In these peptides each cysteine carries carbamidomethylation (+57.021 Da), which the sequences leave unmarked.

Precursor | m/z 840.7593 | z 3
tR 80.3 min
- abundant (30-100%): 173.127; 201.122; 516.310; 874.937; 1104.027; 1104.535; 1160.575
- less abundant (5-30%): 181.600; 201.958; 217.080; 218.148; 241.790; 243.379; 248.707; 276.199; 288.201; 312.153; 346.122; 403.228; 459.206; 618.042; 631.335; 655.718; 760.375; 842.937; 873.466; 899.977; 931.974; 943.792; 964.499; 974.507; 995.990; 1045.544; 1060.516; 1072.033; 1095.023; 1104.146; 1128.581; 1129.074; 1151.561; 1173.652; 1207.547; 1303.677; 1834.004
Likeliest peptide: TVISEEIGM(ox)ELEKATLEDLGQAK - 0.99
Formula: C107H182N26O41S
Calculated mass: 2519.2677 Da
Matched intensity: 78%
Bond coverage: 14 of 22
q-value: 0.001
Observed mass: 2519.256 Da
Termini: one end was not made by the enzyme
Peaks accounted for:
173.127 → a2
201.122 → b2
217.080 → int. SE
218.148 → y2
346.122 → int. SEE
403.228 → y4
459.206 → int. ISEE
516.310 → y5
631.335 → y6
760.375 → y7
842.937 → y16-CH4SO 2+
873.466 → y8
874.937 → y16 2+
974.507 → y9
995.990 → y18 2+
1045.544 → y10
1060.516 → y19 2+
1072.033 → y20-CH4SO 2+
1095.023 → y20-H2O 2+
1104.027 → y20 2+
1104.535 → y20 2+ iso1
1128.581 → y21-CH4SO 2+
1129.074 → y21-CH4SO 2+ iso1
1151.561 → y21-H2O 2+
1160.575 → y21 2+
1173.652 → y11

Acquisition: The digestion used trypsin. The peptide ions were fragmented by HCD; the mass spectrometer was Orbitrap Fusion Lumos.